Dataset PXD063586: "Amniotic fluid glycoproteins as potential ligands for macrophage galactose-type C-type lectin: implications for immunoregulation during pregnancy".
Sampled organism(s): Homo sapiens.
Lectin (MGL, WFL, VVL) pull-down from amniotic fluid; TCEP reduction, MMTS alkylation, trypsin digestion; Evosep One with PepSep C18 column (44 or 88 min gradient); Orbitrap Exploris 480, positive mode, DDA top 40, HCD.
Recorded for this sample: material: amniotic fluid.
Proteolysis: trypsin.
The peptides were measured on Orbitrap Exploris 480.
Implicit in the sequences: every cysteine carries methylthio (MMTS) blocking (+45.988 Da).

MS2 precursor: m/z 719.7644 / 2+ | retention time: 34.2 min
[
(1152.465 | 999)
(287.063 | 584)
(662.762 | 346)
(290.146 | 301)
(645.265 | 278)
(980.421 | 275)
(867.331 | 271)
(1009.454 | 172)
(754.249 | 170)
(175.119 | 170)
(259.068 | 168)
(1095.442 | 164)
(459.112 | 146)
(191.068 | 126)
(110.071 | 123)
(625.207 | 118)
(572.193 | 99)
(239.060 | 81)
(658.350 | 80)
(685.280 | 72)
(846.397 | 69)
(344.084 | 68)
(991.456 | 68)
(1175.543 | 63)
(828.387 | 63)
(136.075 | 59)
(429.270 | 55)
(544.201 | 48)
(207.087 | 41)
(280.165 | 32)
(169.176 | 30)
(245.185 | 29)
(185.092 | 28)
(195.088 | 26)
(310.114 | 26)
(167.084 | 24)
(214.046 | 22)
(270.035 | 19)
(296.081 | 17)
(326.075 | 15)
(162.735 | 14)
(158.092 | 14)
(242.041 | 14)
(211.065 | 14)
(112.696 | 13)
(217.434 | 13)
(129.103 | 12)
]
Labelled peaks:
- y1 +R, 175.119
- y2 +D, 290.146
- y5 +CAD, 625.207
- y6 +E, 754.249
- y7 +L, 867.331
- y8 +L, 980.421
- y9 +D, 1095.442
- y10 +G, 1152.465
- y11^2+ +H, 645.265
- b2 +CH, 287.063
- b3 +G, 344.084
- b4 +D, 459.112
- b5 +L, 572.193
- b6 +L, 685.280
- y1-NH3, 158.092
- b3-H2O, 326.075
- a2, 259.068
- a5, 544.201
- HG internal, 195.088
- HGD internal, 310.114
- imm. H, 110.071
Match: CHGDLLECADDR
P(correct): 99%
Chemical formula: C54H87N17O21S4; Calculated mass: 1437.5145 Da; Mass error: -0.2 ppm; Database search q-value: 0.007; Neutral mass: 1437.514 Da; Residues whose order the peaks leave open: C8-D10